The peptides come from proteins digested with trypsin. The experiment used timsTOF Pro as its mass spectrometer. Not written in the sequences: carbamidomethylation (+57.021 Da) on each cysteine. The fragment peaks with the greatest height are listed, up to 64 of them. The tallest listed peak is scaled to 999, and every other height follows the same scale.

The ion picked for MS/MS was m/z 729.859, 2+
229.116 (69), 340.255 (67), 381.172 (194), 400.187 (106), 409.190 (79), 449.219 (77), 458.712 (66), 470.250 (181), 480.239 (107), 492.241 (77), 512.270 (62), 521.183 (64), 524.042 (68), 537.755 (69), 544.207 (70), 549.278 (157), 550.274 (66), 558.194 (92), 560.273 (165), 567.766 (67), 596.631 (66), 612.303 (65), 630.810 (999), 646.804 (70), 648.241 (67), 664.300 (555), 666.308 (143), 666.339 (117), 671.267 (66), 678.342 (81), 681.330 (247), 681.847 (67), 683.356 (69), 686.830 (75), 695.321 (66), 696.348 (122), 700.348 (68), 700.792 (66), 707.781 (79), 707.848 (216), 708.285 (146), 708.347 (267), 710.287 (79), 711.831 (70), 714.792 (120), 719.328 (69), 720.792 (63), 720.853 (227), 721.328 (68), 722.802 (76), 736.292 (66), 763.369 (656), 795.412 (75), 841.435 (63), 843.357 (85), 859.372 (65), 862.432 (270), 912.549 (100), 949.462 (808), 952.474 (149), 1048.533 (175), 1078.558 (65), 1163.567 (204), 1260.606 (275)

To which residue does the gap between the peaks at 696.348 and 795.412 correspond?
With a residue mass of 99.068, valine (V) matches the gap of 99.064.

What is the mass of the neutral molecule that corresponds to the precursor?
The m/z less the proton mass (1.00728), all multiplied by 2, is 1457.703 Da.

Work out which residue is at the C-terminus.
Arginine (R)

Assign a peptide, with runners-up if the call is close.
PTPDVSVVDLTCR (99%)

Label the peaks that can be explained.
549.278 y4+, 664.300 y5+, 763.369 y6+, 862.432 y7+, 949.462 y8+, 1048.533 y9+, 1163.567 y10+, 1260.606 y11+, 630.810 y11++, 681.330 y12++, 696.348 b7+, 795.412 b8+, 492.241 b5-H2O+, 678.342 b7-H2O+, 720.853 parent-H2O++, 229.116 internal-DL

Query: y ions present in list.
y4, y5, y6, y7, y8, y9, y10, y11 and y12.

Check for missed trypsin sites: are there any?
Zero.

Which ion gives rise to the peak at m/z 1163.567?
The ion y10+ gives the peak at m/z 1163.567; it corresponds to the last 10 residues (DVSVVDLTCR), charge 1+.